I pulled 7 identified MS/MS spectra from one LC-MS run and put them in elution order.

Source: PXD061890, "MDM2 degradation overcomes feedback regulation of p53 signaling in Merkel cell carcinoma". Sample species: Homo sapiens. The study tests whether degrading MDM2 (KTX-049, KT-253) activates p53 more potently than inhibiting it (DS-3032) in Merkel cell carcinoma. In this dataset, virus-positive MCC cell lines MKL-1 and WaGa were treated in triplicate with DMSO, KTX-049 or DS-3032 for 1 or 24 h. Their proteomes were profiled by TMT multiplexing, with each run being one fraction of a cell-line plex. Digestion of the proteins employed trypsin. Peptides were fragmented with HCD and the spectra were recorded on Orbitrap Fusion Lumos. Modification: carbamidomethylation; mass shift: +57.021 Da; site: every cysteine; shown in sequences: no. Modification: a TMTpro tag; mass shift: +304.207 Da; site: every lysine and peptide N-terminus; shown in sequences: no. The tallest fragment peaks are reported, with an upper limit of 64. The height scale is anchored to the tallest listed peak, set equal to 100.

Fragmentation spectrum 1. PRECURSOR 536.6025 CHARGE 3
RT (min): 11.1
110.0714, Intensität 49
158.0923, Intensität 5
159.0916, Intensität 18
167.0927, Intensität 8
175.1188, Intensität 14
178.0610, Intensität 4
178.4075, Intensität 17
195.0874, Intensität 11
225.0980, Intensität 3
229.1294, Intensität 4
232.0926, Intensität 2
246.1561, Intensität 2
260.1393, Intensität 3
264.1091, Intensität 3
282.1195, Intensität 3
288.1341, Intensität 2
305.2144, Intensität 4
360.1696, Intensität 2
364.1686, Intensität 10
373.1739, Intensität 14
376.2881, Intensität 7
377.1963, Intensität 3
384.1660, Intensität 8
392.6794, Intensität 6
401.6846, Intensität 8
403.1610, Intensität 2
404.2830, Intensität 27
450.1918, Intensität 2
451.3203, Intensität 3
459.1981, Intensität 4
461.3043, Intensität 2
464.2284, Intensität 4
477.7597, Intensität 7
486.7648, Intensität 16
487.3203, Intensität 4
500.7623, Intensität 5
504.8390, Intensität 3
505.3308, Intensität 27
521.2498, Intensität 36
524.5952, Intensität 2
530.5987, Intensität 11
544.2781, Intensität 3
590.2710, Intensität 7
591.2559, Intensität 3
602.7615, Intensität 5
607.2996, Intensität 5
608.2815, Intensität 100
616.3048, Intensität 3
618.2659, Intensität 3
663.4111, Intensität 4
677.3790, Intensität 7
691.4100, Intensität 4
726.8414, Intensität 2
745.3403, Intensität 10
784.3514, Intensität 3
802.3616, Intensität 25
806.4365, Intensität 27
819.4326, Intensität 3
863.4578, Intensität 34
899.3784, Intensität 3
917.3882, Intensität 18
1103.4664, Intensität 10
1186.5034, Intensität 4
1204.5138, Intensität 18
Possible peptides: {"VTWDGHSGSMAR": "confident"}
Formula: C62[13C]7H107N19[15N]2O21S
Fragment assignments: y1 175.1188, y2 246.1561, y3 377.1963, y4 464.2284, y5 521.2498, y6 608.2815, y7 745.3403, y7++ 373.1739, y8 802.3616, y8++ 401.6846, y9 917.3882, y9++ 459.1981, y10 1103.4664, y11 1204.5138, y11++ 602.7615, b1 404.2830, b2 505.3308, b3 691.4100, b4 806.4365, b5 863.4578, b6++ 500.7623, b7++ 544.2781, b9++ 616.3048, y1-NH3 158.0923, y2-NH3 229.1294, y3-NH3 360.1696, y6-H2O 590.2710, y6-NH3 591.2559, y7-H2O++ 364.1686, y8-H2O 784.3514, y8-H2O++ 392.6794, y9-H2O 899.3784, y9-H2O++ 450.1918, y11-H2O 1186.5034, b2-H2O 487.3203, b9-H2O++ 607.2996, a1 376.2881, a3 663.4111, p-H2O+++ 530.5987, GH-CO internal 167.0927, GH internal 195.0874, HS internal 225.0980, SGS internal 232.0926, TW-CO internal 260.1393, GHS-H2O internal 264.1091, GHS internal 282.1195, TW internal 288.1341, TWD internal 403.1610, Imm-H 110.0714, Imm-W 159.0916, cleaved tag 305.2144

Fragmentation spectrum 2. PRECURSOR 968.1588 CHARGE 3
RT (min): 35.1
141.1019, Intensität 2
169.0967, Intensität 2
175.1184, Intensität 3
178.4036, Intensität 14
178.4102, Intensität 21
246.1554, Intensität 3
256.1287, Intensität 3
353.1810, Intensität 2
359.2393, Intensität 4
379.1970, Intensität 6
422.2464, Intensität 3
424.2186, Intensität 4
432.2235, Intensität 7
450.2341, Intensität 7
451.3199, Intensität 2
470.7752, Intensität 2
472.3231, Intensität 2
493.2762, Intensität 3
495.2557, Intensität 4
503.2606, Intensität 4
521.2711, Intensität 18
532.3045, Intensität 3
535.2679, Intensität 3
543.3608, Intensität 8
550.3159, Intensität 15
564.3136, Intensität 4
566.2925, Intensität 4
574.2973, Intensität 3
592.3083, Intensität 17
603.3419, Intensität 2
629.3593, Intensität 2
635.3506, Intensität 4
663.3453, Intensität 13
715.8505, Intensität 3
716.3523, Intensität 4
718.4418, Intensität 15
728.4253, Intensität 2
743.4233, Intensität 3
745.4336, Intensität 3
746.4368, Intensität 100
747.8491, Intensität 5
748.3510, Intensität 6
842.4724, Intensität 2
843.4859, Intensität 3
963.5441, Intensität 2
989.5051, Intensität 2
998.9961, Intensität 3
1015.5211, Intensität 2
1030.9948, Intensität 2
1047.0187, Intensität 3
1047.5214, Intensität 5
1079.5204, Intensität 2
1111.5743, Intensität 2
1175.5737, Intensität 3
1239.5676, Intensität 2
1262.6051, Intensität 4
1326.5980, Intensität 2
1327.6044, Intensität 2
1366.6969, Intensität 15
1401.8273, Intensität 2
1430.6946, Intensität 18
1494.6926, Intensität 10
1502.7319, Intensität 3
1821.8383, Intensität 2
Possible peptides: {"SGTPVPPPSAAAAPASGEM[Oxidation]TM[Oxidation]DALLAR": "probable"}
Formula: C117[13C]7H205N31[15N]2O42S2
Fragment assignments: y1 175.1184, y2 246.1554, y3 359.2393, y4 472.3231, y5 543.3608, y11 1239.5676, y12 1326.5980, y14 1494.6926, y14++ 747.8491, b3 550.3159, b5 746.4368, b6 843.4859, y8-CH4SO 842.4724, y9-CH4SO 989.5051, y11-CH4SO 1175.5737, y12-CH4SO 1262.6051, y14-CH4SO 1430.6946, y14-CH4SO++ 715.8505, b3-H2O 532.3045, b4-H2O 629.3593, b5-H2O 728.4253, a5 718.4418, GTP internal 256.1287, PPSA internal 353.1810, PPPS internal 379.1970, PPSAA internal 424.2186, PPPSA internal 450.2341, PPSAAA internal 495.2557, PPPSAA internal 521.2711, y14-CH4SO++ 13C 716.3523, y14++ 13C 748.3510, y12 13C 1327.6044

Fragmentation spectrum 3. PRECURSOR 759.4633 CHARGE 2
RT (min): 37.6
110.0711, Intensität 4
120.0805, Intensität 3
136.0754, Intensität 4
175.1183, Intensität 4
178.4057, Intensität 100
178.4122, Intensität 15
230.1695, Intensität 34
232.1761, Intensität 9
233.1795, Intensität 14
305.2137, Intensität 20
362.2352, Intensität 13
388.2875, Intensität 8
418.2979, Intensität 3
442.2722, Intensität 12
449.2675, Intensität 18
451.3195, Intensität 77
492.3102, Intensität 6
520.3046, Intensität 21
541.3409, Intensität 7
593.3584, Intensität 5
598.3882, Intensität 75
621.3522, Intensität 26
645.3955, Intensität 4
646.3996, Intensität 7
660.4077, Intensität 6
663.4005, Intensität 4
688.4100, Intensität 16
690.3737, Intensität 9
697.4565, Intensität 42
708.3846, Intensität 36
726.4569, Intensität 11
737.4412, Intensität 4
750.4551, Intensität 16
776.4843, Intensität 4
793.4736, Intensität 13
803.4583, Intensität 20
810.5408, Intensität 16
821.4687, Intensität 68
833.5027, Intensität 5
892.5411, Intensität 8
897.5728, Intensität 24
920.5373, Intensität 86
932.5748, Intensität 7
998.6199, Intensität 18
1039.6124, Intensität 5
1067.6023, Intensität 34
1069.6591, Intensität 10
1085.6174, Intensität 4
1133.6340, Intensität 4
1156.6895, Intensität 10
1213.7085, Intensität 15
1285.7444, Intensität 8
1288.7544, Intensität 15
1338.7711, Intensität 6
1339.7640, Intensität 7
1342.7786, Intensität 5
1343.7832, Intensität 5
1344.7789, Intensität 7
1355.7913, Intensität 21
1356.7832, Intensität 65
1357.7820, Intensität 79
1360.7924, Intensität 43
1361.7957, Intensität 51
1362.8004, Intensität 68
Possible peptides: {"GSATSLVFK": "confident"}
Formula: C57[13C]14H118N12[15N]4O19
Fragment assignments: y1 451.3195, y2 598.3882, y3 697.4565, y4 810.5408, y5 897.5728, y6 998.6199, y7 1069.6591, y8 1156.6895, b1 362.2352, b2 449.2675, b3 520.3046, b4 621.3522, b5 708.3846, b6 821.4687, b7 920.5373, b8 1067.6023, b5-H2O 690.3737, b6-H2O 803.4583, a3 492.3102, a4 593.3584, a6 793.4736, a7 892.5411, a8 1039.6124, p-H2O++ 750.4551, Imm-F 120.0805, cleaved tag 305.2137

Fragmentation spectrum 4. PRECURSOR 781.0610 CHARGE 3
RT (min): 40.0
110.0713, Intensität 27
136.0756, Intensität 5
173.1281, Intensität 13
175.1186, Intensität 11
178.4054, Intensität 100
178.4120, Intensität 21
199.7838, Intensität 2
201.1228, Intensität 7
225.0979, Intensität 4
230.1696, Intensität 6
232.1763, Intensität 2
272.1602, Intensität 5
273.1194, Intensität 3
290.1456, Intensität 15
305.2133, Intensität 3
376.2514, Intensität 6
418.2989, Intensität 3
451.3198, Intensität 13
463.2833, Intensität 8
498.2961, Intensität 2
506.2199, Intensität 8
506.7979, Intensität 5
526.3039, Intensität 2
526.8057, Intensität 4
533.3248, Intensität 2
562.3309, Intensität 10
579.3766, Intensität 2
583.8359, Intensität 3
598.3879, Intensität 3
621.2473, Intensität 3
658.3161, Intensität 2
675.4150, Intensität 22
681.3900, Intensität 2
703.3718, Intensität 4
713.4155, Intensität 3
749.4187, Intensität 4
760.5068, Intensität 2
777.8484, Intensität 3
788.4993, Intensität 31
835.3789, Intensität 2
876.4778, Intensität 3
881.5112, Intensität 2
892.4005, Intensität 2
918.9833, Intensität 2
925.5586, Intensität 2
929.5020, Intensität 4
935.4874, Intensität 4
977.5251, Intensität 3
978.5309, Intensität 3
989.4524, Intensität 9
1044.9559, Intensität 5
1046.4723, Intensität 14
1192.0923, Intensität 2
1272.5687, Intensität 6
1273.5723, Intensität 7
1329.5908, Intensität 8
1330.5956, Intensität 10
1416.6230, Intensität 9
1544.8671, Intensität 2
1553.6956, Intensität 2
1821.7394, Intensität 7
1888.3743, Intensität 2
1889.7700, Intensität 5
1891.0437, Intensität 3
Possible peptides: {"AWLLHSGPEGPGTLDTDDR": "confident"}
Formula: C96[13C]7H158N26[15N]2O34
Fragment assignments: y1 175.1186, y2 290.1456, y4 506.2199, y5 621.2473, y7 835.3789, y8 892.4005, y9 989.4524, y10 1046.4723, y12 1272.5687, y13 1329.5908, y14 1416.6230, y15 1553.6956, b1 376.2514, b2 562.3309, b3 675.4150, b4 788.4993, b5 925.5586, b5++ 463.2833, b6++ 506.7979, b8++ 583.8359, y2-NH3 273.1194, b7-H2O++ 526.3039, a4 760.5068, HS internal 225.0979, GTL internal 272.1602, Imm-H 110.0713, cleaved tag 305.2133, y12 13C 1273.5723, y13 13C 1330.5956

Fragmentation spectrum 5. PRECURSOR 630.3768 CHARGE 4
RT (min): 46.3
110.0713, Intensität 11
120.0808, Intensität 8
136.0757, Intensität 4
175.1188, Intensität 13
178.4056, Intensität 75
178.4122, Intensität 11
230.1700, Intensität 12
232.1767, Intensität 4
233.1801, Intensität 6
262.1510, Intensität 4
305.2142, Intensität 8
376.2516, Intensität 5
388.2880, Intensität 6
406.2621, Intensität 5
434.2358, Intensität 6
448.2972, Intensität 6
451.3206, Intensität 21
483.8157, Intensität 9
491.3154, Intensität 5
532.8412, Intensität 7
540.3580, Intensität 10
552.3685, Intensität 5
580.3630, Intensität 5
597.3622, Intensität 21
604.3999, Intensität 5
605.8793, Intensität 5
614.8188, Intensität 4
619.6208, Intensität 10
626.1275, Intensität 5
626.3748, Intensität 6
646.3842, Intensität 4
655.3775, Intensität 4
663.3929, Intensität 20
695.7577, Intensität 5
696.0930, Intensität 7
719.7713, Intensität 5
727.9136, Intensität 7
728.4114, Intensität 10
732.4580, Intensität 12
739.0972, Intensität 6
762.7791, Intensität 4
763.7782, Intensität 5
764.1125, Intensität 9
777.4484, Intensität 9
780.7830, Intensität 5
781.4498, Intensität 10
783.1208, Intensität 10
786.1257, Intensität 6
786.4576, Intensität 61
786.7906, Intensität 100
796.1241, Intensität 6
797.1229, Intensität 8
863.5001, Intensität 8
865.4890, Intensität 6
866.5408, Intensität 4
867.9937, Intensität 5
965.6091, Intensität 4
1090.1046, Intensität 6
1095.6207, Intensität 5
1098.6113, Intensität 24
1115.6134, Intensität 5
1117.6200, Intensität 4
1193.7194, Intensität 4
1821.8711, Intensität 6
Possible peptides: {"GTKALMDEVVKATSR": "confident"}
Formula: C91[13C]21H195N23[15N]6O32S
Fragment assignments: y1 175.1188, y2 262.1510, y4 434.2358, y5 866.5408, y6 965.6091, y7++ 532.8412, y8 1193.7194, y8++ 597.3622, b3++ 448.2972, b4++ 483.8157, b5++ 540.3580, b6++ 605.8793, b7++ 663.3929, b8++ 727.9136, b9++ 777.4484, b11+++ 695.7577, cleaved tag 305.2142, b11+++ 13C 696.0930, b8++ 13C 728.4114

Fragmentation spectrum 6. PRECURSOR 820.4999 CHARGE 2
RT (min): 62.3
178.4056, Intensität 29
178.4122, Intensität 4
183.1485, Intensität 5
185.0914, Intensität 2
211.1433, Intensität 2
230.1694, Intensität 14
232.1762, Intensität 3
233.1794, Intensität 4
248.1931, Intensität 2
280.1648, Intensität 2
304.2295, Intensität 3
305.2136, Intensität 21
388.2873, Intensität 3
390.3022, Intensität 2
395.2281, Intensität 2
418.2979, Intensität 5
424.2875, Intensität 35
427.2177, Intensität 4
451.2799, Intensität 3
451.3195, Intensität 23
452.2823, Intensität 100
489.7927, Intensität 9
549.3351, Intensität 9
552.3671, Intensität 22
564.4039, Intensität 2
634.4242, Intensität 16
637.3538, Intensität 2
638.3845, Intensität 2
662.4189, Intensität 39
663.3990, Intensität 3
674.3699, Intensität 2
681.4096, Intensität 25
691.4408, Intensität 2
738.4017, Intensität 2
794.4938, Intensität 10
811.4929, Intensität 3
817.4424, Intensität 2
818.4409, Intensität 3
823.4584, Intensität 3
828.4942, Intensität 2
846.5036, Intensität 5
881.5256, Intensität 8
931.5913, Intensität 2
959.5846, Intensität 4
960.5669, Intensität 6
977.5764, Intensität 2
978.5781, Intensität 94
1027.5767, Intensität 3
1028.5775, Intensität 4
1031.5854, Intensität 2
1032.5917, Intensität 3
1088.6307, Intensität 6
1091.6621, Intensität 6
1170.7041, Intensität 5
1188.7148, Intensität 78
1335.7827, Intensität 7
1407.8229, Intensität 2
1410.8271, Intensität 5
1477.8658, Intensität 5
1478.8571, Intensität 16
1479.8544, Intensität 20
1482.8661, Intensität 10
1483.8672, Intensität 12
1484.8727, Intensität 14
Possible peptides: {"FPLPSIETK": "confident"}
Formula: C65[13C]14H128N12[15N]4O20
Fragment assignments: y1 451.3195, y2 552.3671, y3 681.4096, y4 794.4938, y5 881.5256, y6 978.5781, y6++ 489.7927, y7 1091.6621, y8 1188.7148, b1 452.2823, b2 549.3351, b3 662.4189, b5 846.5036, b6 959.5846, b7 1088.6307, y3-H2O 663.3990, y6-H2O 960.5669, y8-H2O 1170.7041, b5-H2O 828.4942, a1 424.2875, a3 634.4242, a6 931.5913, p-H2O++ 811.4929, PL-CO internal 183.1485, PS internal 185.0914, PL internal 211.1433, PLPS internal 395.2281, PSIE internal 427.2177, PLPSIE internal 637.3538, cleaved tag 305.2136

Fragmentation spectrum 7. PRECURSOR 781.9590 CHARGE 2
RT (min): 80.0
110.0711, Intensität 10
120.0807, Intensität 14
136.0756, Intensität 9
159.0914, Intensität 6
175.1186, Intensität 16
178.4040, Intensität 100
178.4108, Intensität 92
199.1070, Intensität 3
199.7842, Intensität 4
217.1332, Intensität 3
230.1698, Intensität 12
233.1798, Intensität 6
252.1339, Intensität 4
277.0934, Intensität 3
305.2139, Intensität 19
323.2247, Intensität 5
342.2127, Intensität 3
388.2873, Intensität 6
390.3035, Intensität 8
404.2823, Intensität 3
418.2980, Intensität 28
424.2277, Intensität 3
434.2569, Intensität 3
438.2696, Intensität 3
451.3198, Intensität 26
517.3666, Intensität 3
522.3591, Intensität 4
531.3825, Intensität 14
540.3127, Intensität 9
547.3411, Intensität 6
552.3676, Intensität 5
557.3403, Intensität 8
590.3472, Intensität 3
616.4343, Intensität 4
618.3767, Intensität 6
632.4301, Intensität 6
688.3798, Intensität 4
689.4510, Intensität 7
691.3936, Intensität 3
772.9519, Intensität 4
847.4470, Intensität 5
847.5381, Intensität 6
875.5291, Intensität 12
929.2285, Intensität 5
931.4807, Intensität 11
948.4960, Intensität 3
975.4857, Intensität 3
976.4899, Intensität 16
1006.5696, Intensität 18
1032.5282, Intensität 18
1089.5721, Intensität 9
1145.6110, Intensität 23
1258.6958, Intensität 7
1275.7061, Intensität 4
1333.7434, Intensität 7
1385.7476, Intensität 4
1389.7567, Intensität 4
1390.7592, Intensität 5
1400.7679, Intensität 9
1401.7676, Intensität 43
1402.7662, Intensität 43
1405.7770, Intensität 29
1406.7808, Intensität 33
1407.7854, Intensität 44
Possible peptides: {"LLTGWMPTAIR": "confident"}
Formula: C66[13C]7H120N16[15N]2O17S
Fragment assignments: y1 175.1186, y5 557.3403, y6 688.3798, y8 931.4807, y9 1032.5282, y10 1145.6110, b1 418.2980, b2 531.3825, b3 632.4301, b4 689.4510, b5 875.5291, b6 1006.5696, b9 1275.7061, y3-NH3 342.2127, y5-NH3 540.3127, a1 390.3035, a5 847.5381, p-H2O++ 772.9519, Imm-W 159.0914, cleaved tag 305.2139